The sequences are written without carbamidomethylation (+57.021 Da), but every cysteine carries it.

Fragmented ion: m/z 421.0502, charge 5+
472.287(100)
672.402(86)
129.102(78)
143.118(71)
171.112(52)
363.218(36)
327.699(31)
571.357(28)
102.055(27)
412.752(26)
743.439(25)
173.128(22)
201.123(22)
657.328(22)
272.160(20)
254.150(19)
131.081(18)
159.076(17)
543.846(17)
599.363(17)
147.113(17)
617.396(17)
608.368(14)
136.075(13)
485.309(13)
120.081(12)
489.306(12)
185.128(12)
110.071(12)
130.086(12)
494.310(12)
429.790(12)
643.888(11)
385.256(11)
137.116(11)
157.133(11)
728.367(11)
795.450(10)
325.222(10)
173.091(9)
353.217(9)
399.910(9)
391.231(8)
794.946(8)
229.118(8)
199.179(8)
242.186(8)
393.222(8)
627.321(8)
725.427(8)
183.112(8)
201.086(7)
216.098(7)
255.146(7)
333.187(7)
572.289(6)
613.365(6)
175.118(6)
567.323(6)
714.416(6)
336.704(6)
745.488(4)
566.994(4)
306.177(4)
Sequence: TGLIKGSGTAEVELKKGATLK
Reliability: firm
Molecular formula: C92H165N25O30 | Bond coverage: 13 of 20 | Protein: Pyruvate kinase PKM (PKM, P14618) | Residues: 121-141 | Residues the ladder does not order: T1-G2, I4-K5, G6-G8, G17-L20
Explained peaks: 147.113 (y1), 489.306 (y5), 617.396 (y6), 745.488 (y7), 429.790 (y8²⁺), 494.310 (y9²⁺), 543.846 (y10²⁺), 608.368 (y11²⁺), 643.888 (y12²⁺), 794.946 (y16²⁺), 159.076 (b2), 272.160 (b3), 714.416 (b8), 129.102 (y1-H2O), 130.086 (y1-NH3), 242.186 (y2-H2O), 485.309 (y9-H2O²⁺), 599.363 (y11-H2O²⁺), 254.150 (b3-H2O), 131.081 (a2), 385.256 (internal KKGA), 102.055 (E immonium), 795.450 (y16²⁺ 13C)

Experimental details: The specimen is from Homo sapiens. Recorded for this sample: material: cell lysate; method: SILAC, Q Exactive; silac pair: MCF-10A vs MCF-7. Proteins were subjected to digestion with trypsin. Fragmentation: HCD.